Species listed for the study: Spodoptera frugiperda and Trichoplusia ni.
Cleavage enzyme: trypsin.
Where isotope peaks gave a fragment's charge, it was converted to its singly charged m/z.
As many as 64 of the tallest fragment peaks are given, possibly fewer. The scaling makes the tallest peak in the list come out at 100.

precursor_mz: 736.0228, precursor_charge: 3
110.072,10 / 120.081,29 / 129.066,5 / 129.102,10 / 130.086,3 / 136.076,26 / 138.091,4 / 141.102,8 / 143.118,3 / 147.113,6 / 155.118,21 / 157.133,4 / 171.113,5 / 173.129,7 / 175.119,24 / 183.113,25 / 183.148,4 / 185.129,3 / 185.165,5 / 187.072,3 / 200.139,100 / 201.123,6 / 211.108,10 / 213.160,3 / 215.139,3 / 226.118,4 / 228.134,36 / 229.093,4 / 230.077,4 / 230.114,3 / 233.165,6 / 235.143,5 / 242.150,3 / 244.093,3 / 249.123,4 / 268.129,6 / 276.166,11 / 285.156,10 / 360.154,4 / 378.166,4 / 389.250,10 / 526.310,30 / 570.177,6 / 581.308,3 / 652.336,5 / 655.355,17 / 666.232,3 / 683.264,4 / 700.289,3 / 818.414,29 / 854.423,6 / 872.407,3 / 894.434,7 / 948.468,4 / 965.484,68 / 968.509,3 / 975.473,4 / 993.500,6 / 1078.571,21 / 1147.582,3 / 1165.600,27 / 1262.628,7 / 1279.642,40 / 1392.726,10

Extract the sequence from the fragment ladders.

The precursor sits at m/z 736.0228 with charge 3+, so the neutral mass is 2205.047 Da.

From the C-terminus, the y series, with water plus one proton (19.018) as its origin:
y1 175.119: +156.101 = R
y2 276.166: +101.047 = T
y3 389.250: +113.084 = L/I
y4 526.310: +137.060 = H
y5 655.355: +129.045 = E
y6 818.414: +163.059 = Y
y7 965.484: +147.070 = F
y8 1078.571: +113.087 = L/I
y9 1165.600: +87.029 = S
y10 1279.642: +114.042 = N
y11 1392.726: +113.084 = L/I
Gap between the last y ion and the whole peptide (MH+): 813.33 = residues left unassigned

b series read N-terminus first; origin at a proton (1.007):
b2 228.134: +227.127 = a gap that may be A + R, or L/I + N, or Q + V (this step gives no order)
b3 285.156: +57.022 = G
b ion 700.289: +415.133 = residues left unassigned

Given the precursor mass, the b ion at 700.289 and the y ion at 1392.726 break bonds that are 114.05 apart: N

From these steps alone: {227.127}G{415.133}NLNSLFYEHLTR. L stands for leucine or isoleucine, which have the same mass.

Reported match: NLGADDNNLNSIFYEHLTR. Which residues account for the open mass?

227.127: NL, 227.127 by calculation
415.133: ADDN, 415.134 by calculation
Calculated mass 2205.045 Da; observed 2205.047 Da.

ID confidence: 99%
Annotated peaks: 110.07 -> imm. H | 120.08 -> imm. F | 129.07 -> int. GA | 136.08 -> imm. Y | 143.12 -> int. LG-CO | 171.11 -> int. LG | 173.13 -> int. SI-CO | 175.12 -> y1 | 183.11 -> int. SI-H2O | 187.07 -> int. AD | 200.14 -> a2 | 201.12 -> int. SI | 211.11 -> b2-NH3 | 215.14 -> int. LT | 228.13 -> b2 | 229.09 -> int. NN | 230.08 -> int. DN | 242.15 -> int. LGA | 244.09 -> int. GAD | 268.13 -> b3-NH3 | 276.17 -> y2 | 285.16 -> b3 | 389.25 -> y3 | 526.31 -> y4 | 655.36 -> y5 | 683.26 -> b7-NH3 | 700.29 -> b7 | 818.41 -> y6 | 965.48 -> y7 | 1078.57 -> y8 | 1147.58 -> y9-H2O | 1165.60 -> y9 | 1279.64 -> y10 | 1392.73 -> y11